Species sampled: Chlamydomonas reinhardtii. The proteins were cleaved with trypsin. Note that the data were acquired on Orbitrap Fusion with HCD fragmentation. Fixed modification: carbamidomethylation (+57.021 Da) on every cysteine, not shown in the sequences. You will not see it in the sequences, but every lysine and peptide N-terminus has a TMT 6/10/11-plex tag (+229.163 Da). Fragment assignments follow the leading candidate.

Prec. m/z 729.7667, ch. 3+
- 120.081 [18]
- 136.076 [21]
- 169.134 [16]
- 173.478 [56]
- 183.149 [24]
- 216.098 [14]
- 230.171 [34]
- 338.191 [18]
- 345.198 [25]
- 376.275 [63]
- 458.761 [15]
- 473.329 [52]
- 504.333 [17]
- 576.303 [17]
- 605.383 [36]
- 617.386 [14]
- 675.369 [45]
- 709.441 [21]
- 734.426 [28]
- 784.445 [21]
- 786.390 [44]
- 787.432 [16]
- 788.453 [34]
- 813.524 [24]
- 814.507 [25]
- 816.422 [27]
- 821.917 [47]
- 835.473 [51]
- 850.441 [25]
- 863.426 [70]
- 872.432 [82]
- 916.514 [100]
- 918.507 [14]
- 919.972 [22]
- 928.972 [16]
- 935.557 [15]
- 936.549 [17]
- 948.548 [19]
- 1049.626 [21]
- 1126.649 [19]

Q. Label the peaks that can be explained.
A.
230.171  intact tag
376.275  y1+
504.333  y2+
576.303  b3+
605.383  y3+
675.369  b4+
734.426  y4+
788.453  b5+
835.473  y5+
916.514  b6+
948.548  y6+
1126.649  b8+

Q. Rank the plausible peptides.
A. QM(ox)AVIQPLLLTETQK (confident, 99%)

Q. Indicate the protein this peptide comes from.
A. Uncharacterized protein (CHLRE_06g278211v5, A8J8Z0), residues 127 to 141.

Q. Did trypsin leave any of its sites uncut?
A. It has none.

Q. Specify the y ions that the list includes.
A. y1, y2, y3, y4, y5 and y6.